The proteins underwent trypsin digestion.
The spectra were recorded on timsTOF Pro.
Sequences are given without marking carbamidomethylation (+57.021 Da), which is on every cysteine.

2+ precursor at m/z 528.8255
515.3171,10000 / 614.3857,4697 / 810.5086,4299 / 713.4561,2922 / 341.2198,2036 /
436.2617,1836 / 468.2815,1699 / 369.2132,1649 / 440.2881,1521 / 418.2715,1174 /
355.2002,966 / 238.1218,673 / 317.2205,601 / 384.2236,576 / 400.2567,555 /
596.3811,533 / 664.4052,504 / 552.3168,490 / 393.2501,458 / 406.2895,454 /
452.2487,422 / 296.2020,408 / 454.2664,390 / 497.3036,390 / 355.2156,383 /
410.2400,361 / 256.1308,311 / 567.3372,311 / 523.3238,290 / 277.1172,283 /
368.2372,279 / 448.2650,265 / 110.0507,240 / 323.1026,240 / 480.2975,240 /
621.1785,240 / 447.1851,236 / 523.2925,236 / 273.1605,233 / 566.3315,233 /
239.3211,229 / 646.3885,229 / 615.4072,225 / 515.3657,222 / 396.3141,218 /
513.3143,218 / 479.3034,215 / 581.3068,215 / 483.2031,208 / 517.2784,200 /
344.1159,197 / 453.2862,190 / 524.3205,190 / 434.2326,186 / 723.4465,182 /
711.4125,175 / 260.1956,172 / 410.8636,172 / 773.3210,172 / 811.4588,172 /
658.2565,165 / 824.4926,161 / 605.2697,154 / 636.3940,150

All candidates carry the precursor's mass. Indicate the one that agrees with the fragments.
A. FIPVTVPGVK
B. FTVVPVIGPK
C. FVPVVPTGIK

FVPVVPTGIK, candidate C. The b and y ions that match come to 2 for A, 0 for B and 7 for C.

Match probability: 99%
Fragment matches: 256.1308 is PTG internal, 260.1956 is y(2), 317.2205 is y(3), 355.2002 is VPTG internal, 369.2132 is PTGI internal, 393.2501 is PVVP internal, 400.2567 is y(4)-H2O, 418.2715 is y(4), 497.3036 is y(5)-H2O, 515.3171 is y(5), 524.3205 is b(5)-H2O, 596.3811 is y(6)-H2O, 614.3857 is y(6), 713.4561 is y(7), 810.5086 is y(8)